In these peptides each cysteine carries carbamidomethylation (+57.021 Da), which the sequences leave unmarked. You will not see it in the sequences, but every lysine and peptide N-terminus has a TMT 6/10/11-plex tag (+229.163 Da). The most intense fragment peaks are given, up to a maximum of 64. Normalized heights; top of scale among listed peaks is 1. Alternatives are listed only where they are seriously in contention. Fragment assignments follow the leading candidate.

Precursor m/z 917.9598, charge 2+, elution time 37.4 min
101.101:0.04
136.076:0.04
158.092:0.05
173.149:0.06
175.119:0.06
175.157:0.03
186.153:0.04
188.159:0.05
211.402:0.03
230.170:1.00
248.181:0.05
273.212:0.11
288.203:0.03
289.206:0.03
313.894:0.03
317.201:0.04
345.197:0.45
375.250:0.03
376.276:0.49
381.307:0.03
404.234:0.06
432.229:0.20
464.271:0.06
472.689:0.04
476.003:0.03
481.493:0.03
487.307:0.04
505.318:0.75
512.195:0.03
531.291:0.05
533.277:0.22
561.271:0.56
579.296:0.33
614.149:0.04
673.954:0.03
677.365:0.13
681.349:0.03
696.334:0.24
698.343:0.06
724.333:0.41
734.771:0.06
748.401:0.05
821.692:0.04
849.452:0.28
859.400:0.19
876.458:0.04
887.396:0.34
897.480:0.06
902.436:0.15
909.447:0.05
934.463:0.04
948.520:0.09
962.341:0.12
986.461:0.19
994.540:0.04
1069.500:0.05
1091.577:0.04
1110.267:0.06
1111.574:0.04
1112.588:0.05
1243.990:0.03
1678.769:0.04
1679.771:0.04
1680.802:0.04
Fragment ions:
- 136.076: Imm-Y
- 230.170: tag ion
- 317.201: a1
- 345.197: b1
- 376.276: y1
- 404.234: a2
- 432.229: b2
- 487.307: y2-H2O
- 505.318: y2
- 533.277: a3
- 561.271: b3
- 677.365: y4
- 696.334: a4
- 724.333: b4
- 748.401: y5
- 849.452: y6
- 859.400: a5
- 887.396: b5
- 909.447: parent-NH3++
- 948.520: y7
- 986.461: b6
- 1069.500: b7-H2O
- 1111.574: y8
Candidate: DSEYYVTAGDEK (almost certain, 99%)
Modified residues: only the fixed ones
Calculated monoisotopic mass: 1833.9038 Da
Intensity explained: 73%
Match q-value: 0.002
Protein match: Myosin-binding protein C, slow-type (Mybpc1, A0A571BEN1)
Location: 306-317
Species: Mus musculus
Peptide ends: one end was not made by the enzyme
Residues the ladder does not order: G9-D10

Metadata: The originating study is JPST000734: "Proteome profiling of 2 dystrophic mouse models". Source organism: Mus musculus. Experimental condition: strain: C57BL/6 background; material: tibialis anterior muscle; health: mixed: healthy and Duchenne muscular dystrophy models; time: 16 weeks of age; multiplexed genotypes: wild type, mdx, mdx52 (3 mice each); fraction: IEF fraction 09. Digestion was done with trypsin. Setup: Q Exactive, HCD.